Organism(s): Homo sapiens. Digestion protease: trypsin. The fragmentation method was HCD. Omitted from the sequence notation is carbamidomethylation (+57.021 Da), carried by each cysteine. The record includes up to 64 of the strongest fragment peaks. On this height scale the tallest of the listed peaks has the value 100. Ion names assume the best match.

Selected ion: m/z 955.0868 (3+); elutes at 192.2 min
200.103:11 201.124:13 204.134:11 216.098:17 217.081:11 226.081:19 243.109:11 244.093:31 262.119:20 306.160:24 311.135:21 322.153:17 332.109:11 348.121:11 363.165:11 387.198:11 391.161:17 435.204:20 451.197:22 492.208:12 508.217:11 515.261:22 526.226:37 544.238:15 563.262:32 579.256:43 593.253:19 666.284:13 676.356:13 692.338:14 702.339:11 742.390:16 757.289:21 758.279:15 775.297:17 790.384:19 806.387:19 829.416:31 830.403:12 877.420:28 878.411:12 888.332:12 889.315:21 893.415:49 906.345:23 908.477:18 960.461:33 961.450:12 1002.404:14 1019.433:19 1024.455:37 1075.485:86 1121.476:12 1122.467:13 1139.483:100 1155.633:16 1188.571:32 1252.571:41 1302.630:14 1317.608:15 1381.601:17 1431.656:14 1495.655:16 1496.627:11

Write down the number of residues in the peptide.
It has 24 residues.

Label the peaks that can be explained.
200.103 (int AQ) | 216.098 (int NT) | 226.081 (int NE-18) | 243.109 (int QN) | 244.093 (int NE) | 262.119 (int FN) | 311.135 (b3-18) | 322.153 (y2) | 363.165 (int TFN) | 387.198 (y3-64) | 391.161 (int FNE) | 451.197 (y3) | 492.208 (int TFNE) | 515.261 (y4-64) | 526.226 (b5-18) | 544.238 (b5) | 579.256 (y4) | 692.338 (y5) | 757.289 (b7-18) | 758.279 (b7-17) | 775.297 (b7) | 806.387 (y6) | 829.416 (y7-64) | 888.332 (b8-18) | 889.315 (b8-17) | 893.415 (y7) | 906.345 (b8) | 960.461 (y8-64) | 1002.404 (b9-17) | 1019.433 (b9) | 1024.455 (y8) | 1075.485 (y9-64) | 1121.476 (y9-18) | 1122.467 (y9-17) | 1139.483 (y9) | 1188.571 (y10-64) | 1252.571 (y10) | 1317.608 (y11-64) | 1381.601 (y11) | 1431.656 (y12-64) | 1495.655 (y12)

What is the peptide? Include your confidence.
EAQNTCAMLTTFNEIDMSNIQEM[+15.9949]R [98%]

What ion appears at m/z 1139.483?
m/z 1139.483: y9, the last 9 residues (DMSNIQEMR), charge 1+.

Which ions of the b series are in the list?
b5, b7, b8 and b9.